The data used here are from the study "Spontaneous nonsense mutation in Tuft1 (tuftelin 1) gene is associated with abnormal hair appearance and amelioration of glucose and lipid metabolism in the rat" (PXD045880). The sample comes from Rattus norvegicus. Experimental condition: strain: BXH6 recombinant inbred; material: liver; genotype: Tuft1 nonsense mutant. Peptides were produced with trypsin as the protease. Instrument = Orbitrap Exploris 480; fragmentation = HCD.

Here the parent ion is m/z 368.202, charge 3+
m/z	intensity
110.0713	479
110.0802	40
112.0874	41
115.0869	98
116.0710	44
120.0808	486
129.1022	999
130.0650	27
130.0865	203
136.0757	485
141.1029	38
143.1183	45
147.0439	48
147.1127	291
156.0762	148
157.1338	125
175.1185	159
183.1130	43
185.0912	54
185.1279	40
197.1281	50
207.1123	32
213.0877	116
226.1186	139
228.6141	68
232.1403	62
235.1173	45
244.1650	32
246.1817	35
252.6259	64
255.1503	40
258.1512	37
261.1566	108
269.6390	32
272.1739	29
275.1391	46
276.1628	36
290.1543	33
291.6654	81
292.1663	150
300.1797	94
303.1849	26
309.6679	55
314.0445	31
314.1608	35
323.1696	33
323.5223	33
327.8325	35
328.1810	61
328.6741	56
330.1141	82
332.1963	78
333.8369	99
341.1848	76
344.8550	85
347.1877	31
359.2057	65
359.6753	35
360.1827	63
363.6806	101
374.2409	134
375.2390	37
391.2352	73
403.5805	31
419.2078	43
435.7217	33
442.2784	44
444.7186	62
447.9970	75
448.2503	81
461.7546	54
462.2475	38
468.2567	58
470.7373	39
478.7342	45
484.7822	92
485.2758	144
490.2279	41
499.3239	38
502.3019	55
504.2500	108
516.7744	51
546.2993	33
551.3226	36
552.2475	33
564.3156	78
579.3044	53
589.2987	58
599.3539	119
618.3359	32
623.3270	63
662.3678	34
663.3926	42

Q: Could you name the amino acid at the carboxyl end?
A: Lysine, K.

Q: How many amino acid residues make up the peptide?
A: Length: 9 residues.

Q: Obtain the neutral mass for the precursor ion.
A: The value is 1101.584 Da, the product of (m/z − 1.00728) and 3.

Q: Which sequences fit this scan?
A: YKPDPQINK
Confidence: 0.99
Alternatives: nothing close

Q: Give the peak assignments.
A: y1-H2O at 129.1022, y1-NH3 at 130.0865, imm(Y) at 136.0757, y1 at 147.1127, b4^2 at 252.6259, y2 at 261.1566, b2-NH3 at 275.1391, y5-NH3^2 at 291.6654, b2 at 292.1663, y5^2 at 300.1797, internal KPD at 341.1848, y3 at 374.2409, y8-NH3^2 at 461.7546, y4-NH3 at 485.2758, y4 at 502.3019, b4 at 504.2500, y5 at 599.3539

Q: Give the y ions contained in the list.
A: y1, y2, y3, y4 and y5.

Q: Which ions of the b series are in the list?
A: b2 and b4.